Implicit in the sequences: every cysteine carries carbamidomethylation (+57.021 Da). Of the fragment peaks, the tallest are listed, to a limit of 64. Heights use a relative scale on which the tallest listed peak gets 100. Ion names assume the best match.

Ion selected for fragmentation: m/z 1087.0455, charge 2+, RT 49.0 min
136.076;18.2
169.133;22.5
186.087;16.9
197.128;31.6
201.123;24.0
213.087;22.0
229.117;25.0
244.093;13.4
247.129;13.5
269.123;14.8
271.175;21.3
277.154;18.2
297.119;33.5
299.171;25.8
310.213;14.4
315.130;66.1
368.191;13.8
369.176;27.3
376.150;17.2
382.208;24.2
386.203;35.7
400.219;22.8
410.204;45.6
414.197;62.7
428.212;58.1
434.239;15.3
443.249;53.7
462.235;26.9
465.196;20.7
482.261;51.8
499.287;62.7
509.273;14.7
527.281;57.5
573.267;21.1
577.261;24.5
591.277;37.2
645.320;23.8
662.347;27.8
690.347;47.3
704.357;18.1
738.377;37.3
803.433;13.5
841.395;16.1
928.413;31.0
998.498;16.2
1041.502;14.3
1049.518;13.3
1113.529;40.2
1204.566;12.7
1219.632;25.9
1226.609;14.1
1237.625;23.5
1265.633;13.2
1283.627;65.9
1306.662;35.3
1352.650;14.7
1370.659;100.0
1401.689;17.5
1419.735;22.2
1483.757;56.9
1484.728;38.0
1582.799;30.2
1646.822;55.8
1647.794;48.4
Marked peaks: 247.129 y2+ +LD; 443.249 y4+ +PV; 738.377 y7+ +HGT; 998.498 y9+ +M[+15.9949]I; 1113.529 y10+ +D; 1226.609 y11+ +I; 1283.627 y12+ +G; 1370.659 y13+ +S; 1483.757 y14+ +L; 1646.822 y15+ +Y; 229.117 b2+ +VE; 414.197 b5+ +GGA; 527.281 b6+ +I; 690.347 b7+ +Y; 803.433 b8+ +L; 1049.518 y10-CH4SO+; 1219.632 y12-CH4SO+; 1265.633 y12-H2O+; 1306.662 y13-CH4SO+; 1352.650 y13-H2O+; 509.273 b6-H2O+; 201.123 a2+; 386.203 a5+; 499.287 a6+; 662.347 a7+; 186.087 internal GGA; 244.093 internal EGG; 299.171 internal GGAI; 310.213 internal PVL; 315.130 internal EGGA; 376.150 internal IDM[+15.9949]; 136.076 immonium Y
Proposed peptides:
#1 VEGGAIYLSGIDM[+15.9949]IHGTPVLD 99%
Modified residues: oxidation on M13
Monoisotopic mass: 2172.0773 Da
Precursor error: -0.4 ppm
Matched intensity: 56%
Source protein: tRNA (adenine(37)-N6)-methyltransferase (TRMO, Q9BU70)

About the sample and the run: Organism: Homo sapiens. Fragmentation type: HCD.